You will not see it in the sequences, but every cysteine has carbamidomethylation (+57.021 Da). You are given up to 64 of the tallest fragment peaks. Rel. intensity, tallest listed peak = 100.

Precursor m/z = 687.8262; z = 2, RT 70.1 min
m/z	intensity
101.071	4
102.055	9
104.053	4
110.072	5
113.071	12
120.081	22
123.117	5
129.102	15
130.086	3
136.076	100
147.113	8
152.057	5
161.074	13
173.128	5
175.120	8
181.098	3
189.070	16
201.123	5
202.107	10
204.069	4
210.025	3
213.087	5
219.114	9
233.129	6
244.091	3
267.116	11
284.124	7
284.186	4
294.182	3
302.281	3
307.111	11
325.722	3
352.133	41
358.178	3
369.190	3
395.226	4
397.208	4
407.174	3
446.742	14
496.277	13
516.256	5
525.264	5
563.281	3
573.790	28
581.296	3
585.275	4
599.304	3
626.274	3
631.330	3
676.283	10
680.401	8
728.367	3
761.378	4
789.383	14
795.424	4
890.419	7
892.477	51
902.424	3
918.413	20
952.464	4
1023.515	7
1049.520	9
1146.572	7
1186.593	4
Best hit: GMYMPDAITTFK, probability 0.99
Molecular formula: C62H95N13O18S2
Matched intensity: 57%
Bond coverage: 9 of 11
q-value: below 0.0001
Neutral mass: 1373.638 Da
Residues the ladder does not order: G1-M2, A7-I8
Interpreted peaks:
136.08 → immonium Y
892.48 → y8
352.13 → b3
120.08 → immonium F
189.07 → b2
129.10 → y1-18
446.74 → y8(2+)
161.07 → a2
496.28 → y4
147.11 → y1
680.40 → y6
1023.52 → y9
284.12 → int PDA
213.09 → int PD
585.28 → y10-17(2+)
397.21 → int PDAI
795.42 → y7
104.05 → immonium M
1186.59 → y10
395.23 → y3
130.09 → y1-17
294.18 → y2
599.30 → int PDAITT

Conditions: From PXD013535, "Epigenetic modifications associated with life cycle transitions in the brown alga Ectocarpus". Sample source (organism): Ectocarpus siliculosus. Sample conditions: strain: Ec32; material: histones from isolated nuclei; extract: acid-extracted histones, SDS-PAGE gel band, protease digest. For digestion, trypsin was used. Instrument used: Q Exactive HF-X. Fragmentation used: HCD.